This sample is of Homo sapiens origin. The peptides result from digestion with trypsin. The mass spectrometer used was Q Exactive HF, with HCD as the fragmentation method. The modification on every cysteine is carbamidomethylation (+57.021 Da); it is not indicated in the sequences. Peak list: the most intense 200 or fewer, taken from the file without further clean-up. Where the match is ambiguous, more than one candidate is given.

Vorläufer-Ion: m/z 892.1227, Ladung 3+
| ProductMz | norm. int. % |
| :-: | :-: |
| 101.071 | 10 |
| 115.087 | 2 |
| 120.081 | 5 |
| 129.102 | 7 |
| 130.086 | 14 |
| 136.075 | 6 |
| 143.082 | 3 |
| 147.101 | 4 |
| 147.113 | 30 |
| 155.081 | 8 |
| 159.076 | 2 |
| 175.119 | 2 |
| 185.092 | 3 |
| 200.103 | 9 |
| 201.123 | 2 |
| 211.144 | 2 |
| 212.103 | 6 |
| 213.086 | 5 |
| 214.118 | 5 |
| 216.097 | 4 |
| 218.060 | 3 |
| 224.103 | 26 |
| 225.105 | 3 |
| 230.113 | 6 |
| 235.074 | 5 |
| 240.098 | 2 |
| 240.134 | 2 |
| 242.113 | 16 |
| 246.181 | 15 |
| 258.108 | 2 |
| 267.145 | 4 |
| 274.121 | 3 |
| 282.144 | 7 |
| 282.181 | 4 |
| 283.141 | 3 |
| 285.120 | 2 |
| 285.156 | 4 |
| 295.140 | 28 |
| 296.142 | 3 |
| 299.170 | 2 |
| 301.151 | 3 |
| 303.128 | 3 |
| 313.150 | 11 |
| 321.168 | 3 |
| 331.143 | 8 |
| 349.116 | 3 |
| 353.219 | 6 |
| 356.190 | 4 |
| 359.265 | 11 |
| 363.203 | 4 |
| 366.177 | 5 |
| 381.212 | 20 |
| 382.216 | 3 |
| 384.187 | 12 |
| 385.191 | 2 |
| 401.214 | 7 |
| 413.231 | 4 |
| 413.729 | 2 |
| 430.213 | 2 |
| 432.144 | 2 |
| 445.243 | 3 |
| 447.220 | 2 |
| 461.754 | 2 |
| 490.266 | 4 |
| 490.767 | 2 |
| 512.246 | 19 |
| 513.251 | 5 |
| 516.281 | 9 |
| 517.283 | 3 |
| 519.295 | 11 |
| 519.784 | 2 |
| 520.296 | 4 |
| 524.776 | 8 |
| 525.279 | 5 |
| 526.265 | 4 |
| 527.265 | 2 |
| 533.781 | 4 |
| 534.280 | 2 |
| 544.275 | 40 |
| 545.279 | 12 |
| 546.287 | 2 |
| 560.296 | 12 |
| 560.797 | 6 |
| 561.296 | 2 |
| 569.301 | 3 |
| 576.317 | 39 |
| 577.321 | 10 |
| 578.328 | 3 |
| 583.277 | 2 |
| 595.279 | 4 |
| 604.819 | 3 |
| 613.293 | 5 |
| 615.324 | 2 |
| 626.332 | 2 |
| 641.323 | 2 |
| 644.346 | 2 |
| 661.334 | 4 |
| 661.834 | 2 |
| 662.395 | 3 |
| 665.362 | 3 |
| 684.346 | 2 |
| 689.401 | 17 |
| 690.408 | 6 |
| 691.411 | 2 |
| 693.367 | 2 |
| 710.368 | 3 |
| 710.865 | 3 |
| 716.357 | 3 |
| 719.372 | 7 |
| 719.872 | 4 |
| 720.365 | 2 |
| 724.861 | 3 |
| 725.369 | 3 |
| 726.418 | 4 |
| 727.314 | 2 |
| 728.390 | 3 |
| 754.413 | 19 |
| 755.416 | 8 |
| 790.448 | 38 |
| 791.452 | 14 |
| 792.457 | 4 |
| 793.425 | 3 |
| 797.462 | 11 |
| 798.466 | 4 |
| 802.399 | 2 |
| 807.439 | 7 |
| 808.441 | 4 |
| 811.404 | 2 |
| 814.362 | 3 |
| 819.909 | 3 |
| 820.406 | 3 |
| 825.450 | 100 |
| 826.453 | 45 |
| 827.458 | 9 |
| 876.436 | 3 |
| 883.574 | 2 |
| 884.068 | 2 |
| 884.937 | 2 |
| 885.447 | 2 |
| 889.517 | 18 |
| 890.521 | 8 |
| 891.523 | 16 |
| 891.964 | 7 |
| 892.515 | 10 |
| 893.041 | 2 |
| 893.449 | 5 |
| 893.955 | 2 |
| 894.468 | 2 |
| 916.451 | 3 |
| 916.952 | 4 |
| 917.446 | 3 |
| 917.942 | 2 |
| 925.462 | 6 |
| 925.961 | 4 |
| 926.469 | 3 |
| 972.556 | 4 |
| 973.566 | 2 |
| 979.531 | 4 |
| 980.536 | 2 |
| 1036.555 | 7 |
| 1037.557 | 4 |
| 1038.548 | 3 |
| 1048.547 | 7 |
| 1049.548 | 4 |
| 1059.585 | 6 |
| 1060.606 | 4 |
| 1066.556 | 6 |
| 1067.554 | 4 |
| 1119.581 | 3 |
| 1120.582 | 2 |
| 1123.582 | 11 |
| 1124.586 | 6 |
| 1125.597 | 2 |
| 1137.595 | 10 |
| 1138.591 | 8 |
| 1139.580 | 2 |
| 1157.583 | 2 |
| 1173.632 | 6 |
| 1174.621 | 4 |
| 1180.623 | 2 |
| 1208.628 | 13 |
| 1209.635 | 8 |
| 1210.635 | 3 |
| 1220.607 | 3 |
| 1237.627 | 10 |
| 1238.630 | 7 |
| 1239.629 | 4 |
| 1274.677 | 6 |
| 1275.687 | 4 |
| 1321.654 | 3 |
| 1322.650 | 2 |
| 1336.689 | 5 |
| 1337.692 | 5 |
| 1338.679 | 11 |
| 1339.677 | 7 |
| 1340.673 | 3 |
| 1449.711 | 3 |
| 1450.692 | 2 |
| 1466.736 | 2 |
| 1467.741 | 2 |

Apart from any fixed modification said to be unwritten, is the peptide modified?
Yes. The peptide carries the following: oxidation on M18.

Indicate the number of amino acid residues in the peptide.
It has 26 residues.

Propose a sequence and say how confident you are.
PPSVYPLAPGSAAQTNSM[Oxidation]VTLGCLVK
Estimated confidence: confident
Not ruled out: n/a

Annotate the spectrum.
147.113 [y1], 246.181 [y2], 359.265 [y3], 519.295 [y4], 576.317 [y5], 689.401 [y6], 790.448 [y7], 889.517 [y8], 1036.555 [y9], 1123.582 [y10], 1237.627 [y11], 1338.679 [y12], 1466.736 [y13], 925.462 [y18++], 282.144 [b3], 381.212 [b4], 544.275 [b5], 641.323 [b6], 754.413 [b7], 825.450 [b8], 979.531 [b10], 1066.556 [b11], 1137.595 [b12], 1208.628 [b13], 1336.689 [b14], 129.102 [y1-H2O], 130.086 [y1-NH3], 972.556 [y9-CH4SO], 1059.585 [y10-CH4SO], 1173.632 [y11-CH4SO], 1220.607 [y11-NH3], 1274.677 [y12-CH4SO], 1321.654 [y12-NH3], 1449.711 [y13-NH3], 724.861 [y13-H2O++], 916.451 [y18-H2O++], 916.952 [y18-NH3++], 363.203 [b4-H2O], 526.265 [b5-H2O], 807.439 [b8-H2O], 1048.547 [b11-H2O], 1119.581 [b12-H2O], 353.219 [a4], 516.281 [a5], 726.418 [a7], 115.087 [internal-AA-CO], 143.082 [internal-AA], 155.081 [internal-PG], 159.076 [internal-SA], 185.092 [internal-PS], 200.103 [internal-AQ], 201.123 [internal-VT], 211.144 [internal-PL], 212.103 [internal-QT-H2O], 216.097 [internal-TN], 218.060 [internal-GC], 224.103 [internal-PGS-H2O], 230.113 [internal-QT], 235.074 [internal-SM[Oxidation]], 242.113 [internal-PGS], 274.121 [internal-CL], 282.181 [internal-PLA], 283.141 [internal-AQT-H2O], 285.120 [internal-TNS-H2O], 301.151 [internal-AQT], 303.128 [internal-TNS], 313.150 [internal-APGS], 331.143 [internal-LGC], 349.116 [internal-NSM[Oxidation]], 384.187 [internal-PGSAA], 430.213 [internal-GCLV], 445.243 [internal-YPLA], 447.220 [internal-PSVY], 512.246 [internal-PGSAAQ], 101.071 [immonium Q], 136.075 [immonium Y], 225.105 [internal-PGS-H2O 13C], 382.216 [b4 13C], 385.191 [internal-PGSAA 13C], 513.251 [internal-PGSAAQ 13C], 517.283 [a5 13C], 520.296 [y4 13C], 527.265 [b5-H2O 13C], 545.279 [b5 13C], 546.287 [b5 13C2], 577.321 [y5 13C], 578.328 [y5 13C2], 690.408 [y6 13C], 691.411 [y6 13C2], 725.369 [y13-H2O++ 13C], 755.416 [b7 13C], 791.452 [y7 13C], 792.457 [y7 13C2], 808.441 [b8-H2O 13C], 826.453 [b8 13C], 827.458 [b8 13C2], 890.521 [y8 13C], 917.446 [y18-NH3++ 13C], 917.942 [y18-NH3++ 13C2], 925.961 [y18++ 13C], 926.469 [y18++ 13C2], 973.566 [y9-CH4SO 13C], 980.536 [b10 13C], 1037.557 [y9 13C], 1049.548 [b11-H2O 13C], 1067.554 [b11 13C], 1120.582 [b12-H2O 13C], 1124.586 [y10 13C], 1125.597 [y10 13C2], 1138.591 [b12 13C], 1209.635 [b13 13C], 1210.635 [b13 13C2], 1238.630 [y11 13C], 1239.629 [y11 13C2], 1275.687 [y12-CH4SO 13C], 1322.650 [y12-NH3 13C], 1337.692 [b14 13C], 1339.677 [y12 13C], 1340.673 [y12 13C2], 1467.741 [y13 13C]

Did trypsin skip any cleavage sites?
No site was missed.

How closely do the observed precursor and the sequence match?
By calculation the m/z is 892.1241, which means an error of -1.6 ppm.

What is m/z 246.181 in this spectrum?
m/z 246.181, ion y2, the last 2 residues (VK), charge 1+.

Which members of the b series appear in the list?
b3, b4, b5, b6, b7, b8, b10, b11, b12, b13 and b14.